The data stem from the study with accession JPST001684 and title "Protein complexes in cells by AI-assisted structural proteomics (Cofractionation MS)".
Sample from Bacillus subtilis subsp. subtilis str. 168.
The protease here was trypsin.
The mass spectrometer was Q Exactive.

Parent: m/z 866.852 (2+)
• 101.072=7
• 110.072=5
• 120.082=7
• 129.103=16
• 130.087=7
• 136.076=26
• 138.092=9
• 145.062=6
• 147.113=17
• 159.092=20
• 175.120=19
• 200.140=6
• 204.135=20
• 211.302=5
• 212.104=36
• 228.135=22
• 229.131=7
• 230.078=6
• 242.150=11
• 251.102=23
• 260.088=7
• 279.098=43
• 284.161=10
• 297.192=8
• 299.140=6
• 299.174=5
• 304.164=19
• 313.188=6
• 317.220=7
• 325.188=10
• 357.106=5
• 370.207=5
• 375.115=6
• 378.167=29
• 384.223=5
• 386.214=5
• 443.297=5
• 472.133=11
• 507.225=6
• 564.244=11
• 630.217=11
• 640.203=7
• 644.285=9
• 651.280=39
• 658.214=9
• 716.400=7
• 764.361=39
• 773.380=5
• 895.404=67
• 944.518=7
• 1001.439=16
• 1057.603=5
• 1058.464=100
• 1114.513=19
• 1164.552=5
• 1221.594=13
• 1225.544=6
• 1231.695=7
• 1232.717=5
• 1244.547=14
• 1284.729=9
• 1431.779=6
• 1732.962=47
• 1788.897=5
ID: SGN(+0.98)DNWYMLSMEER (confident, 98%)
PTMs: deamidation on N3
Chemical formula: C72H105N19O27S2
Calculated monoisotopic mass: 1731.6869 Da
Explained intensity: 43%
Cleavages seen: 11 of 13
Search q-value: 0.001
From protein: Coproheme decarboxylase (chdC, P39645)
Protein positions: 157-170
Species: Bacillus subtilis
Neutral mass: 1731.689 Da
Ions assigned:
m/z 136.076: imm. Y
m/z 145.062: b2
m/z 159.092: imm. W
m/z 175.120: y1
m/z 230.078: internal DN
m/z 260.088: b3
m/z 304.164: y2
m/z 357.106: b4-H2O
m/z 375.115: b4
m/z 472.133: b5-NH3
m/z 564.244: y4
m/z 651.280: y5
m/z 658.214: b6-NH3
m/z 764.361: y6
m/z 895.404: y7
m/z 1058.464: y8
m/z 1244.547: y9